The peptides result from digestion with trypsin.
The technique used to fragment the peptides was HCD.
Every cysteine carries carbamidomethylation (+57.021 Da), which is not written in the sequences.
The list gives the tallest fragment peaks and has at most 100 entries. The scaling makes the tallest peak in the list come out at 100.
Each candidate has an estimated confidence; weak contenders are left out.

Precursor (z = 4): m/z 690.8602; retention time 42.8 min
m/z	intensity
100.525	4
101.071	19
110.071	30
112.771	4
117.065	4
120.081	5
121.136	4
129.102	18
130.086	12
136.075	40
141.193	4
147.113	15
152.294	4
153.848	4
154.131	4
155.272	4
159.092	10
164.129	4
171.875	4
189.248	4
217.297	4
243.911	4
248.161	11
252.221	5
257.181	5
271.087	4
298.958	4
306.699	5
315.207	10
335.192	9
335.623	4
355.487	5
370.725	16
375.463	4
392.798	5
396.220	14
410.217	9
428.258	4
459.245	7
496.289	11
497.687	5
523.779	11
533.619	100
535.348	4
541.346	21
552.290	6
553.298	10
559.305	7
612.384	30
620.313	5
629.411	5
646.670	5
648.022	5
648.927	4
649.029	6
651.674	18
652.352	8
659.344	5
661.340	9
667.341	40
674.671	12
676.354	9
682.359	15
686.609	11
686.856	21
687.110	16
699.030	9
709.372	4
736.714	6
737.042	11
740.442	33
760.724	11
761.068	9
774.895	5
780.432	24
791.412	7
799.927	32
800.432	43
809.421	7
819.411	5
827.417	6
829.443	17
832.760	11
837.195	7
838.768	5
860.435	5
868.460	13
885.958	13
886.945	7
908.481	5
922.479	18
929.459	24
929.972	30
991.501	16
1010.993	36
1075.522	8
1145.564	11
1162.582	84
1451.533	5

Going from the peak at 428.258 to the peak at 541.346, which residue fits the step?
The gap equals 113.088 and corresponds to leucine or isoleucine (L/I), which has a residue mass of 113.084.

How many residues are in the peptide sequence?
Residues: 24.

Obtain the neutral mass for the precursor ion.
In daltons, 2759.412, from (m/z − 1.00728) × 4.

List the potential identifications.
TRIGLAQYSGDPRIEWHLNAFSTK (secure, 99%)

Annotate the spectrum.
533.619: y13³⁺
1162.582: b11
800.432: y13²⁺ 13C
136.075: Y immonium
667.341: y6
1010.993: y17²⁺
740.442: b7
799.927: y13²⁺
612.384: b6
110.071: H immonium
929.459: y16²⁺
780.432: y7
686.856: prec-NH3⁴⁺ 13C
541.346: b5
101.071: Q immonium
922.479: b16²⁺
129.102: y1-H2O
829.443: b15²⁺
370.725: b7²⁺
687.110: prec-NH3⁴⁺ 13C2
147.113: y1
885.958: y15²⁺
130.086: y1-NH3
737.042: b19³⁺ 13C
248.161: y2
686.609: prec-NH3⁴⁺
1145.564: b11-NH3
496.289: internal-PRIE
553.298: y5
159.092: y3-H2O²⁺
335.192: y3
791.412: y13-NH3²⁺
809.421: b21³⁺
459.245: y8²⁺
552.290: y9²⁺
736.714: b19³⁺
306.699: b6²⁺
120.081: F immonium
428.258: b4

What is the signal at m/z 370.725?
The ion observed at m/z 370.725 is b7²⁺. It represents the first 7 residues (TRIGLAQ), charge 2+.

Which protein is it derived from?
Collagen alpha-1(XIV) chain (COL14A1, Q05707), residues 195 to 218.

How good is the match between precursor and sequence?
Theory gives m/z 690.8609; the error is then -1.0 ppm.

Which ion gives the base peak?
m/z 533.619, ion y13³⁺, the last 13 residues (PRIEWHLNAFSTK), charge 3+.